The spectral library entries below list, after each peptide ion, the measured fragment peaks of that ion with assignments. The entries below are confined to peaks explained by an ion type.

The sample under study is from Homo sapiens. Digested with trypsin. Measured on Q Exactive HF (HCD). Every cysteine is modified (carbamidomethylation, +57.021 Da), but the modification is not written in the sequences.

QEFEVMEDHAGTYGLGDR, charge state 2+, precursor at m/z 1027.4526
120.081;65 = immonium F
175.119;77 = y1
230.114;22 = a2
240.097;36 = b2-H2O
258.108;51 = b2
277.118;66 = internal EF
347.168;24 = y3
376.187;19 = internal FEV
387.167;17 = b3-H2O
388.150;44 = b3-NH3
405.176;25 = b3
516.206;38 = b4-H2O
517.198;44 = b4-NH3
517.265;35 = y5
534.217;32 = b4
615.275;17 = b5-H2O
616.258;27 = b5-NH3
680.334;23 = y6
781.382;19 = y7
838.404;82 = y8
898.890;15 = y16++
909.441;73 = y9
1018.941;76 = p-NH3++
1046.502;100 = y10
1161.526;52 = y11
1290.568;58 = y12
1421.611;66 = y13
Estimated probability: 0.99